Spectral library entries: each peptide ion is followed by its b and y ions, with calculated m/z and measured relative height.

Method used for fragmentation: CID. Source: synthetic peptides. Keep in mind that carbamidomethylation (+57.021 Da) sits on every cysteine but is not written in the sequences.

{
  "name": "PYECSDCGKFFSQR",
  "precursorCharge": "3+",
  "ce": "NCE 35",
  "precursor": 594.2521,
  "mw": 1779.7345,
  "peakList": {"261.123": [9, "b2"], "390.166": [12, "b3"], "406.724": [2, "y6++"], "515.250": [47, "y8++"], "537.278": [11, "y4"], "550.197": [3, "b4"], "572.764": [2, "y9++"], "616.280": [6, "y10++"], "622.739": [4, "b10++"], "637.229": [1, "b5"], "684.346": [20, "y5"], "696.273": [31, "b11++"], "752.256": [51, "b6"], "760.816": [100, "y12++"], "842.348": [66, "y13++"], "912.286": [1, "b7"], "969.308": [3, "b8"], "1029.493": [3, "y8"], "1097.403": [2, "b9"]}
}

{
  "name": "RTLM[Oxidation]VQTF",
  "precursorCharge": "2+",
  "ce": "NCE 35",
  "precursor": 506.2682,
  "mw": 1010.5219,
  "peakList": {"166.086": [20, "y1"], "267.134": [65, "y2"], "373.205": [5, "b6++"], "395.193": [15, "y3"], "423.729": [90, "b7++"], "494.261": [5, "y4"], "518.276": [15, "b4"], "617.344": [25, "b5"], "745.403": [100, "b6"], "846.450": [45, "b7"]}
}

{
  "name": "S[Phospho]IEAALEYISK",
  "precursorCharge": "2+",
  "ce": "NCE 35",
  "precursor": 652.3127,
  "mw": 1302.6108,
  "peakList": {"234.145": [42, "y2"], "281.090": [18, "b2"], "320.171": [4, "y5++"], "347.229": [41, "y3"], "376.713": [13, "y6++"], "410.132": [35, "b3"], "447.750": [27, "y8++"], "481.169": [29, "b4"], "510.292": [92, "y4"], "512.271": [28, "y9++"], "552.207": [46, "b5"], "568.814": [21, "y10++"], "639.335": [87, "y5"], "665.291": [10, "b6"], "752.419": [100, "y6"], "794.333": [21, "b7"], "823.456": [72, "y7"], "894.493": [54, "y8"], "957.396": [5, "b8"], "1023.536": [33, "y9"], "1070.481": [18, "b9"], "1157.513": [15, "b10"]}
}

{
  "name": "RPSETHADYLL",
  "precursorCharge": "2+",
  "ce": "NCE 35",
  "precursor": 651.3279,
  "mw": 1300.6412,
  "peakList": {"245.186": [2, "y2"], "354.675": [2, "b6++"], "390.193": [1, "b7++"], "447.707": [26, "b8++"], "470.236": [3, "b4"], "529.239": [85, "b9++"], "571.283": [32, "b5"], "585.781": [100, "b10++"], "594.313": [5, "y5"], "708.342": [4, "b6"], "779.379": [4, "b7"], "832.420": [2, "y7"], "894.406": [5, "b8"], "1057.470": [3, "b9"], "1170.554": [1, "b10"]}
}

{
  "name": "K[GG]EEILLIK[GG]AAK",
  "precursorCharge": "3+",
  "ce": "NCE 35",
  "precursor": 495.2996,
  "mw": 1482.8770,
  "peakList": {"147.113": [5, "y1"], "218.150": [16, "y2"], "266.166": [4, "y4++"], "289.187": [31, "y3"], "322.708": [35, "y5++"], "364.203": [8, "b5++"], "372.188": [5, "b2"], "379.250": [37, "y6++"], "420.745": [23, "b6++"], "435.792": [10, "y7++"], "477.287": [17, "b7++"], "501.230": [3, "b3"], "531.325": [100, "y4"], "556.856": [2, "y9++"], "598.356": [18, "b8++"], "614.314": [46, "b4"], "633.874": [20, "b9++"], "644.409": [88, "y5"], "669.393": [23, "b10++"], "727.398": [86, "b5"], "757.493": [35, "y6"], "840.483": [62, "b6"], "870.577": [3, "y7"], "953.567": [27, "b7"]}
}

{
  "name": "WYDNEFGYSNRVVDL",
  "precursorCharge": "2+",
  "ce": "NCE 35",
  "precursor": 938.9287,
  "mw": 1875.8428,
  "peakList": {"346.197": [2, "y3"], "350.150": [3, "b2"], "445.266": [2, "y4"], "465.177": [6, "b3"], "579.220": [5, "b4"], "601.367": [7, "y5"], "708.262": [27, "b5"], "715.410": [11, "y6"], "716.799": [9, "b11++"], "764.357": [5, "y13++"], "766.334": [18, "b12++"], "802.442": [59, "y7"], "815.868": [82, "b13++"], "845.889": [5, "y14++"], "855.331": [11, "b6"], "873.381": [100, "b14++"], "912.352": [16, "b7"], "965.505": [12, "y8"], "1022.527": [42, "y9"], "1075.416": [9, "b8"], "1162.448": [2, "b9"], "1169.595": [30, "y10"], "1276.491": [3, "b10"], "1298.638": [4, "y11"], "1412.680": [10, "y12"], "1432.592": [8, "b11"], "1527.707": [17, "y13"], "1531.660": [13, "b12"], "1630.729": [2, "b13"]}
}

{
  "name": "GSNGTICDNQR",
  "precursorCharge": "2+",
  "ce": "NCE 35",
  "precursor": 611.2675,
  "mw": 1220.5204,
  "peakList": {"303.178": [7, "y2"], "316.125": [4, "b4"], "417.220": [17, "y3"], "482.219": [4, "y8++"], "530.257": [30, "b6"], "532.247": [30, "y4"], "539.241": [26, "y9++"], "582.757": [2, "y10++"], "690.288": [4, "b7"], "692.278": [100, "y5"], "805.362": [57, "y6"], "906.410": [11, "y7"], "963.431": [22, "y8"], "1047.416": [2, "b10"]}
}

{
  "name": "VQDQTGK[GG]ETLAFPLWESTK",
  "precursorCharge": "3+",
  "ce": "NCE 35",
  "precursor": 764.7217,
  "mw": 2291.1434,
  "peakList": {"228.134": [3, "b2"], "335.193": [2, "y3"], "343.161": [3, "b3"], "430.729": [16, "y7++"], "464.235": [4, "y4"], "471.220": [6, "b4"], "500.738": [1, "b8++"], "504.263": [12, "y8++"], "539.782": [1, "y9++"], "551.262": [3, "b9++"], "572.267": [7, "b5"], "596.324": [2, "y10++"], "607.804": [8, "b10++"], "629.289": [8, "b6"], "643.323": [34, "b11++"], "646.848": [2, "y11++"], "650.314": [9, "y5"], "711.369": [2, "y12++"], "716.857": [23, "b12++"], "821.925": [2, "b14++"], "832.438": [2, "y13++"], "860.451": [100, "y7"], "871.427": [5, "b7"], "911.473": [6, "y15++"], "914.965": [3, "b15++"], "975.502": [3, "y16++"], "979.486": [3, "b16++"], "1000.469": [3, "b8"], "1007.520": [49, "y8"], "1023.002": [1, "b17++"], "1033.016": [35, "y17++"], "1073.526": [1, "b18++"], "1078.557": [34, "y9"], "1097.045": [1, "y18++"], "1101.517": [2, "b9"], "1191.641": [4, "y10"], "1214.601": [1, "b10"], "1285.638": [4, "b11"], "1432.707": [3, "b12"]}
}

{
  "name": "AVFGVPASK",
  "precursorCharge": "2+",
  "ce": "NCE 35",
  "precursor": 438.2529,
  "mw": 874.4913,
  "peakList": {"171.113": [25, "b2"], "318.181": [10, "b3"], "353.200": [69, "y7++"], "375.203": [4, "b4"], "402.235": [18, "y4"], "402.734": [5, "y8++"], "474.271": [13, "b5"], "501.303": [5, "y5"], "558.325": [25, "y6"], "705.393": [100, "y7"]}
}

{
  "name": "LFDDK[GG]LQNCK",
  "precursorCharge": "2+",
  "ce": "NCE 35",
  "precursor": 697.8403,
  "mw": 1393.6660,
  "peakList": {"261.160": [20, "b2"], "307.143": [20, "y2"], "331.668": [6, "y5++"], "367.179": [3, "b5++"], "376.187": [17, "b3"], "421.186": [49, "y3"], "423.721": [2, "b6++"], "452.737": [11, "y6++"], "491.214": [13, "b4"], "510.251": [37, "y7++"], "544.772": [1, "b8++"], "549.245": [49, "y4"], "567.764": [91, "y8++"], "624.788": [6, "b9++"], "641.298": [100, "y9++"], "662.329": [87, "y5"], "733.352": [21, "b5"], "846.436": [42, "b6"], "904.467": [35, "y6"], "974.494": [34, "b7"], "1019.494": [20, "y7"], "1088.537": [13, "b8"], "1134.521": [51, "y8"], "1248.568": [16, "b9"], "1281.589": [2, "y9"]}
}

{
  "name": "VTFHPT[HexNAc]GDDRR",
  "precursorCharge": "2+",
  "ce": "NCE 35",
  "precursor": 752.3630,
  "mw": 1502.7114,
  "peakList": {"309.651": [3, "y5++"], "331.220": [100, "y2"], "348.192": [3, "b3"], "446.247": [38, "y3"], "461.715": [1, "y6++"], "472.230": [1, "b7++"], "485.251": [54, "b4"], "510.241": [8, "y7++"], "561.274": [6, "y4"], "578.771": [31, "y8++"], "582.303": [9, "b5"], "618.295": [4, "y5"], "652.305": [65, "y9++"], "665.307": [16, "b10++"], "702.829": [17, "y10++"], "886.430": [6, "b6"], "922.422": [9, "y6"], "1019.475": [24, "y7"], "1058.479": [58, "b8"], "1156.534": [4, "y8"], "1173.506": [79, "b9"], "1303.603": [2, "y9"], "1329.607": [21, "b10"]}
}

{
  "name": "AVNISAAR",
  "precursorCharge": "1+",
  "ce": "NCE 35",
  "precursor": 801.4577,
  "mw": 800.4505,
  "peakList": {"246.156": [5, "y2"], "285.156": [100, "b3"], "317.193": [21, "y3"], "398.240": [36, "b4"], "404.225": [25, "y4"], "485.272": [35, "b5"], "517.309": [46, "y5"], "556.309": [30, "b6"], "627.346": [64, "b7"], "631.352": [30, "y6"], "730.421": [4, "y7"]}
}

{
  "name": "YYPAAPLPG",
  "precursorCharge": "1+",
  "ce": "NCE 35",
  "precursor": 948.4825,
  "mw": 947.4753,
  "peakList": {"383.229": [28, "y4"], "454.266": [9, "y5"], "495.224": [1, "b4"], "566.261": [32, "b5"], "622.356": [77, "y7"], "663.314": [5, "b6"], "776.398": [100, "b7"], "873.451": [3, "b8"]}
}

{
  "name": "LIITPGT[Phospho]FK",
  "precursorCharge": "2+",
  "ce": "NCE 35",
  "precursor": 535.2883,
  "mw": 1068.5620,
  "peakList": {"227.175": [39, "b2"], "294.181": [2, "y2"], "315.138": [1, "y5++"], "340.259": [11, "b3"], "422.204": [9, "y7++"], "441.307": [26, "b4"], "478.746": [3, "y8++"], "629.269": [27, "y5"], "730.317": [37, "y6"], "843.401": [100, "y7"], "956.485": [1, "y8"]}
}